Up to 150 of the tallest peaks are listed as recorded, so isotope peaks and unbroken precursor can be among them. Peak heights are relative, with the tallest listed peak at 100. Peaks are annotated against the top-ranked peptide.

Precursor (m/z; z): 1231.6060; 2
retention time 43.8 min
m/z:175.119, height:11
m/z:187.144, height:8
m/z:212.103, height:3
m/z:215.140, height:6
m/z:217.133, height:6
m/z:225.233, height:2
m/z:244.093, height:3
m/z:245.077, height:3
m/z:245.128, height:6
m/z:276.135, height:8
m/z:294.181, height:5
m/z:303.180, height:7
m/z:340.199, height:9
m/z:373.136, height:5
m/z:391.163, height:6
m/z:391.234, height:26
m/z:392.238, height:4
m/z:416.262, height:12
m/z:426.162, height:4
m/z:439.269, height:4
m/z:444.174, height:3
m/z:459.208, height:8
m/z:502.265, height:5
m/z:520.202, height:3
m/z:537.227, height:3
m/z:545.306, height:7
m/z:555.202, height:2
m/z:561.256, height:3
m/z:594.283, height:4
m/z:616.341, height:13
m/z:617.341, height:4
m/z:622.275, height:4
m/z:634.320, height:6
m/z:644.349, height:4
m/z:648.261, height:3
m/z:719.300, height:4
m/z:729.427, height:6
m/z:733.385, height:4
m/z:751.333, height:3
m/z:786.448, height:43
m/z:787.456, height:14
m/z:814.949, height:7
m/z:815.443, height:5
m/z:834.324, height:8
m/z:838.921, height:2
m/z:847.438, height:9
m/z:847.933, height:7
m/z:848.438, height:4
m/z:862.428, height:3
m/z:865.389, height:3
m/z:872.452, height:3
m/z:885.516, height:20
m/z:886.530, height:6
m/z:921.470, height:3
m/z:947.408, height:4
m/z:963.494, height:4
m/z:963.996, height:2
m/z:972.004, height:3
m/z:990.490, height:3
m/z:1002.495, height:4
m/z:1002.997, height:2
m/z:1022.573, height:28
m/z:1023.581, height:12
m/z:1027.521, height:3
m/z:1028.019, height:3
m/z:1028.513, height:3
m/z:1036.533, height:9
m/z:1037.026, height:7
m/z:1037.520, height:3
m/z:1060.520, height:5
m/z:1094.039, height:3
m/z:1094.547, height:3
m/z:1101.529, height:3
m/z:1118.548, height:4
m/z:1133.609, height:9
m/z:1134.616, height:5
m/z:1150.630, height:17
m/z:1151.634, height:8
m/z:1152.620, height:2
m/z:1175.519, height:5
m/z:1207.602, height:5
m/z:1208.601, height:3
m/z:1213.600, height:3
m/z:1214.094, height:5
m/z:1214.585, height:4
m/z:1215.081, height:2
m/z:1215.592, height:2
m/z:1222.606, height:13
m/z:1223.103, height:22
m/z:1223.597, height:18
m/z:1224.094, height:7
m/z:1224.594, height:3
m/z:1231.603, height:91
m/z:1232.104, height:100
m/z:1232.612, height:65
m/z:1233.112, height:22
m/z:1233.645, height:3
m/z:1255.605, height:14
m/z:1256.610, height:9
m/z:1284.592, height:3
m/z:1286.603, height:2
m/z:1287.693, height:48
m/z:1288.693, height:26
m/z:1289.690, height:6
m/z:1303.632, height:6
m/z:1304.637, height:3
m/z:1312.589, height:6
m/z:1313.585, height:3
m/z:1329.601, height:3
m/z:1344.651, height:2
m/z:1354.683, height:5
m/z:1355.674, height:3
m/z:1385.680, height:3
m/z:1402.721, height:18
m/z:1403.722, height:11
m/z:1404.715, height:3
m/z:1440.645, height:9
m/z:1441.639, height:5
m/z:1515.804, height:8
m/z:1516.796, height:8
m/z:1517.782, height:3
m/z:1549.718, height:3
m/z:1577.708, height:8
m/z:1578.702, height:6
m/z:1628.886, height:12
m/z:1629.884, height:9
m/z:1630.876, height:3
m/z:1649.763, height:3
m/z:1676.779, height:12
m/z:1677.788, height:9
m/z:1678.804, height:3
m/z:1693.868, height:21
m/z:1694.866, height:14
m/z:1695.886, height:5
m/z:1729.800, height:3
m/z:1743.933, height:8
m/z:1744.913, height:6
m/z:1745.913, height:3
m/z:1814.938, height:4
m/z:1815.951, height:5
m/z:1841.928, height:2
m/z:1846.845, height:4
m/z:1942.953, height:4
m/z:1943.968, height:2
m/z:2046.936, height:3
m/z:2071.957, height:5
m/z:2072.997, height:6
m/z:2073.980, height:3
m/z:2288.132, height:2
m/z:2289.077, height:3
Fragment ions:
y1 175.119
y2 303.180
y3 416.262
y4 545.306
y5 616.341
y6 729.427
y7 786.448
y8 885.516
y9 1022.573
y10 1150.630
y11 1287.693
y11²⁺ 644.349
y12 1402.721
y13 1515.804
y14 1628.886
y14²⁺ 814.949
y15 1743.933
y15²⁺ 872.452
y16 1814.938
y17²⁺ 972.004
y18²⁺ 1036.533
y19²⁺ 1094.039
b2 276.135
b3 391.163
b4 520.202
b5 648.261
b6 719.300
b7 834.324
b8 947.408
b10 1175.519
b11 1312.589
b12 1440.645
b13 1577.708
b14 1676.779
b16 1846.845
b18 2046.936
b20 2288.132
y10-NH3 1133.609
y12-NH3 1385.680
y17-NH3²⁺ 963.494
y18-H2O²⁺ 1027.521
a11 1284.592
precursor-H2O²⁺ 1222.606
precursor-NH3²⁺ 1223.103
precursor²⁺ 1231.603
int(QD) 244.093
int(DE) 245.077
int(QDE) 373.136
int(DEQA) 444.174
y5 13C 617.341
y7 13C 787.456
y17-NH3²⁺ 13C 963.996
y9 13C 1023.581
y18-H2O²⁺ 13C 1028.019
y18-H2O²⁺ 13C2 1028.513
y19²⁺ 13C 1094.547
y10-NH3 13C 1134.616
y10 13C 1151.634
precursor-NH3²⁺ 13C 1223.597
precursor-NH3²⁺ 13C2 1224.094
precursor-NH3²⁺ 13C3 1224.594
precursor²⁺ 13C 1232.104
precursor²⁺ 13C2 1232.612
precursor²⁺ 13C3 1233.112
y11 13C 1288.693
y11 13C2 1289.690
b11 13C 1313.585
y12 13C 1403.722
y12 13C2 1404.715
b12 13C 1441.639
y13 13C 1516.796
b13 13C 1578.702
y14 13C 1629.884
y14 13C2 1630.876
b14 13C 1677.788
b14 13C2 1678.804
y16 13C 1815.951
ID: FQDEQADLLDHQHVGLAEIQR
Confidence: very high
Molecular formula: C106H164N32O36; Monoisotopic mass: 2461.1986 Da; Precursor error: -0.5 ppm; Matched intensity: 72%; Precursor neutral mass: 2461.197 Da

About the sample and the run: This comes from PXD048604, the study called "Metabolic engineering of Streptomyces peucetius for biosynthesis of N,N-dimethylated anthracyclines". The analysed material came from Streptomyces peucetius subsp. caesius. The digestion used trypsin. Run on Q Exactive HF, fragmented with HCD.